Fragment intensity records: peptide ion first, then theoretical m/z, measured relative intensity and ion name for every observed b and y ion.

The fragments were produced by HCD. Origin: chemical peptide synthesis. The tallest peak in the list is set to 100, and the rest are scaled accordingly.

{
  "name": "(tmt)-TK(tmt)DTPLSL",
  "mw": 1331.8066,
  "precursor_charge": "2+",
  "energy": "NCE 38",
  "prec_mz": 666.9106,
  "mz": [132.102, 219.134, 331.218, 332.218, 429.271, 452.779, 501.305, 501.805, 530.318, 557.847, 601.363, 803.503, 904.550, 1002.603, 1114.687],
  "ab": [4.7, 14.0, 7.0, 2.3, 9.3, 69.8, 20.9, 7.0, 4.7, 100.0, 51.2, 25.6, 14.0, 4.7, 4.7],
  "ann": ["y1", "y2", "b1", "y3", "y4", "b4^2", "b5^2", "y7^2", "y5", "b6^2", "b7^2", "b3", "b4", "y7", "b6"]
}

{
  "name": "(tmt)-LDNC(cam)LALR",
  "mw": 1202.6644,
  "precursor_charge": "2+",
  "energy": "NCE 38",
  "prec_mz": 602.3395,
  "mz": [175.119, 288.203, 343.254, 359.240, 458.281, 472.324, 572.324, 632.355, 732.355, 746.398, 845.439, 861.425, 916.476, 1029.560],
  "ab": [100.0, 7.0, 23.0, 9.0, 58.0, 7.0, 23.0, 7.0, 55.0, 66.0, 32.0, 23.0, 36.0, 12.0],
  "ann": ["y1", "y2", "b1", "y3", "b2", "y4", "b3", "y5", "b4", "y6", "b5", "y7", "b6", "b7"]
}

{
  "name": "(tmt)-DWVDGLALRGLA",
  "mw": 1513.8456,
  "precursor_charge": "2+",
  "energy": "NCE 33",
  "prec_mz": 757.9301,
  "mz": [203.139, 260.160, 345.197, 416.262, 529.346, 531.276, 600.383, 628.353, 630.345, 656.864, 713.406, 745.372, 770.488, 802.393, 885.515, 915.477, 984.584, 986.514, 1099.599, 1170.663],
  "ab": [3.0, 1.0, 66.0, 6.0, 4.0, 22.0, 6.0, 26.0, 13.0, 8.0, 8.0, 71.0, 100.0, 18.0, 14.0, 14.0, 9.0, 19.0, 5.0, 21.0],
  "ann": ["y2", "y3", "b1", "y4", "y5", "b2", "y6", "b9^2", "b3", "b10^2", "b11^2", "b4", "y8", "b5", "y9", "b6", "y10", "b7", "b8", "y11"]
}

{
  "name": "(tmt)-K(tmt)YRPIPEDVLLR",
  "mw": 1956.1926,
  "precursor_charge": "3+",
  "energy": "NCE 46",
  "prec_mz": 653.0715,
  "mz": [175.119, 288.203, 294.218, 375.749, 401.287, 453.800, 500.355, 502.326, 558.868, 587.428, 615.382, 671.916, 729.429, 744.425, 750.491, 778.964, 841.478, 892.048, 954.562, 1051.615, 1457.852],
  "ab": [96.0, 10.0, 5.0, 3.0, 6.0, 5.0, 55.0, 4.0, 3.0, 6.0, 13.0, 8.0, 100.0, 4.0, 4.0, 5.0, 22.0, 8.0, 3.0, 21.0, 5.0],
  "ann": ["y1", "y2", "b1^2", "b2^2", "y3", "b3^2", "y4", "b4^2", "b5^2", "b1", "y5", "b7^2", "b8^2", "y6", "b2", "b9^2", "y7", "b11^2", "y8", "y9", "b8"]
}

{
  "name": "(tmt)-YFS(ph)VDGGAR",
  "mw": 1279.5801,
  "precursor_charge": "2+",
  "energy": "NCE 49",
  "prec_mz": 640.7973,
  "mz": [175.119, 238.117, 246.156, 303.178, 360.199, 393.234, 475.226, 540.302, 574.294],
  "ab": [60.0, 3.0, 5.0, 4.0, 100.0, 35.0, 5.0, 12.0, 2.0],
  "ann": ["y1", "y5^2", "y2", "y3", "y4", "b1", "y5", "b2", "y6"]
}

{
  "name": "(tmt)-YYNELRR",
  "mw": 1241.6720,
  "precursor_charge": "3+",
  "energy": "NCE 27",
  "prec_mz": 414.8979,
  "mz": [166.114, 175.119, 222.656, 287.177, 331.220, 393.234, 425.730, 444.304, 534.787, 556.297, 670.340, 799.382, 912.466],
  "ab": [3.0, 29.0, 100.0, 1.0, 3.0, 22.0, 10.0, 3.0, 23.0, 19.0, 16.0, 29.0, 2.0],
  "ann": ["y2^2", "y1", "y3^2", "y4^2", "y2", "b1", "y6^2", "y3", "b6^2", "b2", "b3", "b4", "b5"]
}

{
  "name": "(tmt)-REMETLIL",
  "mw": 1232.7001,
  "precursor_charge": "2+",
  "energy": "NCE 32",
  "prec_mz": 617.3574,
  "mz": [132.102, 245.186, 388.202, 438.726, 495.268, 515.314, 551.810, 775.397, 876.445, 989.529, 1102.613],
  "ab": [6.0, 16.0, 7.0, 23.0, 99.0, 2.0, 100.0, 2.0, 8.0, 40.0, 6.0],
  "ann": ["y1", "y2", "b4^2", "b5^2", "b6^2", "b2", "b7^2", "b4", "b5", "b6", "b7"]
}

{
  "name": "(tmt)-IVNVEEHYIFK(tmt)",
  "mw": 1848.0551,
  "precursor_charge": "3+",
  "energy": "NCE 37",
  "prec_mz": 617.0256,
  "mz": [343.254, 376.276, 442.323, 468.779, 523.344, 525.793, 533.300, 556.366, 607.324, 636.428, 655.434, 663.866, 737.401, 753.911, 784.477, 799.492, 913.519, 936.550, 1050.578, 1065.593, 1194.636, 1213.641],
  "ab": [18.0, 45.0, 13.0, 8.0, 85.0, 64.0, 1.0, 38.0, 19.0, 84.0, 33.0, 4.0, 1.0, 2.0, 53.0, 59.0, 100.0, 7.0, 4.0, 2.0, 1.0, 1.0],
  "ann": ["b1", "y1", "b2", "y5^2", "y2", "b7^2", "y6^2", "b3", "b8^2", "y3", "b4", "b9^2", "b10^2", "y10^2", "b5", "y4", "b6", "y5", "b7", "y6", "y7", "b8"]
}

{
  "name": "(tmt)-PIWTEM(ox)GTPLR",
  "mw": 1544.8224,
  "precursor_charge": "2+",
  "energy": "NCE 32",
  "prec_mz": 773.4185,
  "mz": [175.119, 385.256, 440.307, 486.303, 543.325, 626.386, 690.360, 727.434, 819.403, 856.477, 920.451, 1003.512, 1060.533, 1106.530, 1161.581, 1219.614, 1371.718],
  "ab": [49.0, 36.0, 74.0, 7.0, 21.0, 70.0, 21.0, 28.0, 6.0, 100.0, 18.0, 7.0, 5.0, 34.0, 36.0, 8.0, 15.0],
  "ann": ["y1", "y3", "b2", "y4", "y5", "b3", "y6", "b4", "y7", "b5", "y8", "b6", "b7", "y9", "b8", "y10", "b10"]
}

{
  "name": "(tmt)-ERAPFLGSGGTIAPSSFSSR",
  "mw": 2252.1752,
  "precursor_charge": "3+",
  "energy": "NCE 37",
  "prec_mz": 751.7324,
  "mz": [175.119, 258.161, 262.151, 293.679, 342.206, 349.183, 359.213, 384.188, 415.740, 419.706, 472.282, 496.251, 500.793, 515.314, 544.309, 572.819, 583.283, 586.351, 601.330, 651.854, 670.315, 708.396, 743.914, 767.368, 830.472, 838.405, 879.473, 943.556, 947.992, 951.489, 1000.578, 1040.039, 1052.537, 1109.559, 1166.580, 1201.653, 1253.612, 1302.700, 1310.634, 1423.718, 1486.822],
  "ab": [15.0, 10.0, 4.0, 3.0, 2.0, 5.0, 4.0, 22.0, 11.0, 3.0, 12.0, 5.0, 9.0, 5.0, 10.0, 14.0, 9.0, 3.0, 29.0, 68.0, 18.0, 34.0, 35.0, 100.0, 6.0, 51.0, 2.0, 3.0, 2.0, 15.0, 4.0, 4.0, 4.0, 5.0, 6.0, 3.0, 4.0, 6.0, 8.0, 2.0, 3.0],
  "ann": ["y1", "b2^2", "y2", "b3^2", "b4^2", "y3", "b1", "y7^2", "b5^2", "y8^2", "b6^2", "y4", "b7^2", "b2", "b8^2", "b9^2", "y5", "b3", "b10^2", "b11^2", "y6", "b12^2", "b13^2", "y7", "b5", "y8", "b16^2", "b6", "y19^2", "y9", "b7", "b19^2", "y10", "y11", "y12", "b10", "y13", "b11", "y14", "y15", "b13"]
}

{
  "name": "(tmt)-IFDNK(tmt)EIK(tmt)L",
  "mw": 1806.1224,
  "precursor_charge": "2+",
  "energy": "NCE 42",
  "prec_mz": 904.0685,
  "mz": [343.254, 489.360, 490.323, 538.829, 544.876, 601.897, 602.444, 603.350, 605.350, 659.411, 659.892, 719.393, 731.486, 732.945, 838.521, 1076.651, 1088.744, 1202.787, 1205.693, 1317.814, 1318.777, 1464.883],
  "ab": [100.0, 64.0, 25.0, 3.0, 5.0, 28.0, 32.0, 18.0, 98.0, 3.0, 3.0, 18.0, 22.0, 5.0, 4.0, 14.0, 7.0, 16.0, 35.0, 7.0, 13.0, 10.0],
  "ann": ["b1", "y2", "b2", "b5^2", "y5^2", "y6^2", "y3", "b6^2", "b3", "y7^2", "b7^2", "b4", "y4", "y8^2", "b8^2", "b5", "y5", "y6", "b6", "y7", "b7", "y8"]
}

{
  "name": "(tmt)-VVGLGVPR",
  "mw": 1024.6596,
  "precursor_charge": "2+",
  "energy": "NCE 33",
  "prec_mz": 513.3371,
  "mz": [175.119, 272.172, 329.239, 371.240, 428.262, 428.307, 485.328, 541.346, 598.367, 655.434, 697.436, 754.502],
  "ab": [38.2, 41.2, 80.9, 4.4, 7.4, 29.4, 20.6, 8.8, 41.2, 86.8, 79.4, 100.0],
  "ann": ["y1", "y2", "b1", "y3", "y4", "b2", "b3", "y5", "y6", "b5", "y7", "b6"]
}

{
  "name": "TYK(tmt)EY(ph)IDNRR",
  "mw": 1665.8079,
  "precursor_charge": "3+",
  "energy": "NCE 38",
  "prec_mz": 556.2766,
  "mz": [166.114, 175.119, 223.135, 265.118, 280.649, 311.692, 331.220, 337.191, 376.213, 445.263, 458.705, 497.728, 560.290, 622.376, 673.374, 701.856, 746.855, 751.419, 994.448, 1222.559],
  "ab": [3.0, 35.0, 100.0, 6.0, 23.0, 8.0, 2.0, 19.0, 2.0, 8.0, 7.0, 2.0, 8.0, 13.0, 2.0, 5.0, 7.0, 13.0, 4.0, 8.0],
  "ann": ["y2^2", "y1", "y3^2", "b2", "y4^2", "b3^2", "y2", "y5^2", "b4^2", "y3", "y6^2", "b5^2", "y4", "b3", "y5", "y8^2", "b9^2", "b4", "b5", "b7"]
}

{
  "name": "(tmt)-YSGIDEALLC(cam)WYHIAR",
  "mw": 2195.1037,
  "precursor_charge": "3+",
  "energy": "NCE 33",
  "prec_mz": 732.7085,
  "mz": [175.119, 246.156, 248.653, 330.185, 359.240, 496.299, 503.240, 537.287, 559.782, 650.371, 659.362, 765.398, 845.442, 894.441, 919.443, 965.478, 1005.472, 1078.562, 1118.556, 1191.646, 1231.641, 1351.677],
  "ab": [20.0, 26.0, 12.0, 10.0, 16.0, 44.0, 22.0, 14.0, 14.0, 30.0, 49.0, 50.0, 55.0, 38.0, 11.0, 100.0, 84.0, 44.0, 40.0, 18.0, 10.0, 8.0],
  "ann": ["y1", "y2", "y4^2", "y5^2", "y3", "y4", "y7^2", "b3", "y8^2", "b4", "y5", "b5", "y6", "b6", "b13^2", "b7", "y7", "b8", "y8", "b9", "y9", "b10"]
}